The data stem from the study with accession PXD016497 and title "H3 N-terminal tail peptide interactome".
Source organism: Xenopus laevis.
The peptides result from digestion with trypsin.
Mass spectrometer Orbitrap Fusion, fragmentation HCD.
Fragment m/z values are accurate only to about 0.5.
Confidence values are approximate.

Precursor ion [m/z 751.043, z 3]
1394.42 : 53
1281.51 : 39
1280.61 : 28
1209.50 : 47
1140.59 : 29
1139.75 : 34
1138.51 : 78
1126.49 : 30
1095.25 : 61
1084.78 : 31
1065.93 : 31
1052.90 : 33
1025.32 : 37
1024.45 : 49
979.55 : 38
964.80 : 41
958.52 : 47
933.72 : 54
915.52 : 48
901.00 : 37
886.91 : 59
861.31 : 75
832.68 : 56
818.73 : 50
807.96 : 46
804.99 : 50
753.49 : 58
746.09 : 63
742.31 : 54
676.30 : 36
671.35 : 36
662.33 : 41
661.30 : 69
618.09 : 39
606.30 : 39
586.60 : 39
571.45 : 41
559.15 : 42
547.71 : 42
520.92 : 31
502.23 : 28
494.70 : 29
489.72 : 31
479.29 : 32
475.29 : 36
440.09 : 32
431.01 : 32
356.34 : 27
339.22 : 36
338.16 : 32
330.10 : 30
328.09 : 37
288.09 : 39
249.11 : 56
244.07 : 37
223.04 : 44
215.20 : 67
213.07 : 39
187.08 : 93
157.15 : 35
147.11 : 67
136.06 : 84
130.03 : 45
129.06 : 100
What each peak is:
Y immonium: 136.06
a2: 187.08
a3: 288.09
y2: 338.16
y3: 475.29
b5: 502.23
y4: 661.30
y5-H2O: 742.31
y13 2+: 818.73
y6: 861.31
y7: 1024.45
y7 13C: 1025.32
y8: 1138.51
y9: 1209.50
y10: 1280.61
Candidates:
- LTTDAIELNAANYTVWHYR (high)
Elemental formula: C102H151N27O31
Share of listed intensity explained: 28%
Bond coverage: 10 of 18
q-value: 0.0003